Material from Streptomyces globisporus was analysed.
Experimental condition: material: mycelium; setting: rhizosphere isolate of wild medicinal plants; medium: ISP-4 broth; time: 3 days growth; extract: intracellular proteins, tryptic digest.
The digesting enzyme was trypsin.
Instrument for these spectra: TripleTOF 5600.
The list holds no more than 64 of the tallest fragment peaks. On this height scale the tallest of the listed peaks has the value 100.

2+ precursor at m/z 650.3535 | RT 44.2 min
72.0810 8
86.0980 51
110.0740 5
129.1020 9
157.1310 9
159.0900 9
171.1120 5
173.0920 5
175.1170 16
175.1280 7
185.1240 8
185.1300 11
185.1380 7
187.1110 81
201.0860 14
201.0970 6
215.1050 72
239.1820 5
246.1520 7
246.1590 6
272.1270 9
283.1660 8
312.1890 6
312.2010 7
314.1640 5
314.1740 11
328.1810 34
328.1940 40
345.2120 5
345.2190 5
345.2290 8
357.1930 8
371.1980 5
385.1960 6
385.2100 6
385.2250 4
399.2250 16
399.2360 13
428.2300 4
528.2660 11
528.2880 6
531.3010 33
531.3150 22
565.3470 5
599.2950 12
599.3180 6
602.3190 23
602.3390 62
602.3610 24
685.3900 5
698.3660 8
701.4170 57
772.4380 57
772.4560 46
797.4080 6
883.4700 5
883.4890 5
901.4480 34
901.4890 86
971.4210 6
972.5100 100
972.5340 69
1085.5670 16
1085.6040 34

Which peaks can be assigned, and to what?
[(175.1170, "y1 +R"), (246.1590, "y2 +A"), (345.2290, "y3 +V"), (531.3010, "y4 +W"), (602.3390, "y5 +A"), (701.4170, "y6 +V"), (772.4380, "y7 +A"), (901.4890, "y8 +E"), (972.5340, "y9 +A"), (1085.6040, "y10 +L"), (215.1050, "b2 +DV"), (328.1810, "b3 +L"), (399.2250, "b4 +A"), (528.2660, "b5 +E"), (599.2950, "b6 +A"), (698.3660, "b7 +V"), (328.1940, "y3-NH3"), (883.4700, "y8-H2O"), (187.1110, "a2"), (171.1120, "internal AV"), (173.0920, "internal AE-CO"), (185.1300, "internal LA"), (201.0860, "internal AE"), (357.1930, "internal VAW"), (385.2100, "internal LAEA"), (428.2300, "internal AVAW"), (72.0810, "imm(V)"), (86.0980, "imm(L/I)"), (159.0900, "imm(W)")]

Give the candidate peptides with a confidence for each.
DVLAEAVAWVAR
Posterior probability: 99%